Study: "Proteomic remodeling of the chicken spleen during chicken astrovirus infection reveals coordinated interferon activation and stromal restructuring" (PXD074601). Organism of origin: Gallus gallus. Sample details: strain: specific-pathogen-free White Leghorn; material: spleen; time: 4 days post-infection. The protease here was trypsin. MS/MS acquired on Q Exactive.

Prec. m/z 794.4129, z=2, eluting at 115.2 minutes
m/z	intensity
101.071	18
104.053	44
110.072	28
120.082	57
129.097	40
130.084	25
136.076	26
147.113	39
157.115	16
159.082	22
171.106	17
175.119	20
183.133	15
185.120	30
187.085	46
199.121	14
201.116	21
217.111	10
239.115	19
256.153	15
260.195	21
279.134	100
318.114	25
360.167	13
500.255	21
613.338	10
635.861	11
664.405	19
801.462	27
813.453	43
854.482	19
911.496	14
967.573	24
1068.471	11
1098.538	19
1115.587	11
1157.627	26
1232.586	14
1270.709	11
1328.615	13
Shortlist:
1. GEMLDLQHGSLFLK: 99%
Modifications: none
Molecular formula: C71H114N18O21S
Calculated mass: 1586.8127 Da
Intensity explained: 37%
Cleavages seen: 7 of 13
Source protein: L-lactate dehydrogenase A chain (LDHA, P00340)
Protein positions: 60-73
Species: Gallus gallus
Neutral mass: 1586.811 Da
Residues the ladder does not order: G1-M3, D5-Q7, G9-S10, L11-F12
Assignments: immonium Q 101.071, immonium M 104.053, immonium H 110.072, immonium F 120.082, y1 147.113, y2 260.195, b3 318.114, y11(2+) 635.861, y6 664.405, y7 801.462, y8-18 911.496, b10 1068.471, y10 1157.627, y11 1270.709, b12 1328.615